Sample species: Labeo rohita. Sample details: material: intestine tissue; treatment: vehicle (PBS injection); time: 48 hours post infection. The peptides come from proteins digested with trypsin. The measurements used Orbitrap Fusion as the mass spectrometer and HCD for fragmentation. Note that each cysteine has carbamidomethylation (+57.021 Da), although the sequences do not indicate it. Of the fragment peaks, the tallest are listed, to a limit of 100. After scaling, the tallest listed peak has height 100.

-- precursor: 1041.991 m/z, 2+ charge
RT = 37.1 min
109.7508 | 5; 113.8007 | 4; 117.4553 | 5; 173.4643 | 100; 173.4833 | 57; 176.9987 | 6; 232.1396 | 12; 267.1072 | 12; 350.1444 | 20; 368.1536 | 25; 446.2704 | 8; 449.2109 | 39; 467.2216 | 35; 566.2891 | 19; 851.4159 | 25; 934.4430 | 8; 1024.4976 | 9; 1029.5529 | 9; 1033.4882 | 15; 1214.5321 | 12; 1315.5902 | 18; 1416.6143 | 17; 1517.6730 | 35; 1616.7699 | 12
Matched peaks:
m/z 232.14: y2
m/z 1214.53: y12
m/z 1315.59: y13
m/z 1517.67: y15
m/z 267.11: b2
m/z 368.15: b3
m/z 467.22: b4
m/z 566.29: b5
m/z 350.14: b3-H2O
m/z 449.21: b4-H2O
m/z 851.42: b8-H2O
Candidate peptides: {"(ac)-SHTVVTTTTTTTTTSSSDGR": "strong"}
Chemical formula: C82H139N25O38
Monoisotopic mass: 2081.9713 Da
Matched intensity: 50%
Bond coverage: 7 of 19
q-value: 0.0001
Source protein: CKLF-like MARVEL transmembrane domain-containing protein 7 (H4Q32_017314, A0ABQ8LX78)
Residues: 2-21
Taxon: Labeo rohita
Order not fixed by the main ion series: S1-H2, T9-D18, G19-R20